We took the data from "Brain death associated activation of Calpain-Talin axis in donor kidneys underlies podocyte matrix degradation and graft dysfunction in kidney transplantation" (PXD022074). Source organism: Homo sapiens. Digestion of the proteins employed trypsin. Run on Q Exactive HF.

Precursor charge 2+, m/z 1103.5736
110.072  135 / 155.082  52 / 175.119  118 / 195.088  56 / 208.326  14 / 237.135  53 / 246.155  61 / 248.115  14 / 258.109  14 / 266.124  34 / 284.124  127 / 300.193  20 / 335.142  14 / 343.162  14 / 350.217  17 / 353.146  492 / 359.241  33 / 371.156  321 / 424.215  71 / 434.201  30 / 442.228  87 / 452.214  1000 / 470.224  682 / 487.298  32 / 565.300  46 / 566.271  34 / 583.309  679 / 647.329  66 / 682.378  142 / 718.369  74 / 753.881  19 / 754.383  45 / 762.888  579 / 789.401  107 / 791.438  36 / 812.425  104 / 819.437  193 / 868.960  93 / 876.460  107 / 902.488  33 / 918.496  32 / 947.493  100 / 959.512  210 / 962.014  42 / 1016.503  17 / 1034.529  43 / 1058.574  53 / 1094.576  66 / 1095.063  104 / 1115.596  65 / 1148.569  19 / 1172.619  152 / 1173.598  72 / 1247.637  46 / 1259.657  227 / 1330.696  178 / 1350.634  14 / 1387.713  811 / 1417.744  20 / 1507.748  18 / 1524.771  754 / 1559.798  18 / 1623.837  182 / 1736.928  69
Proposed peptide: (+26.02)-AGESVLVHGASGGVGLAAC(+57.02)QIAR - fairly high
Calculated monoisotopic mass: 2205.1324 Da; Precursor mass error: +0.1 ppm; Matched intensity: 97%; Cleavages seen: 21 of 22; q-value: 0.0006; Protein: Quinone oxidoreductase (CRYZ, Q08257); Residues: 148-170; Measured neutral mass: 2205.133 Da; Order not fixed by the main ion series: A1-G2
Annotation:
175.119 → y1
246.155 → y2
359.241 → y3
487.298 → y4
647.329 → y5
718.369 → y6
789.401 → y7
902.488 → y8
959.512 → y9
1058.574 → y10
1115.596 → y11
1172.619 → y12
1259.657 → y13
1330.696 → y14
1387.713 → y15
1524.771 → y16
762.888 → y16++
1623.837 → y17
812.425 → y17++
1736.928 → y18
868.960 → y18++
918.496 → y19++
962.014 → y20++
155.082 → b2
284.124 → b3
371.156 → b4
470.224 → b5
583.309 → b6
682.378 → b7
819.437 → b8
876.460 → b9
947.493 → b10
1034.529 → b11
1148.569 → b13
1247.637 → b14
1417.744 → b16
1507.748 → y16-NH3
753.881 → y16-H2O++
754.383 → y16-NH3++
353.146 → b4-H2O
452.214 → b5-H2O
565.300 → b6-H2O
343.162 → a4
442.228 → a5
791.438 → a8
1094.576 → prec-H2O++
1095.063 → prec-NH3++
195.088 → HG internal
237.135 → VH internal
266.124 → HGA internal
300.193 → SVL internal
350.217 → LVH internal
110.072 → Imm-H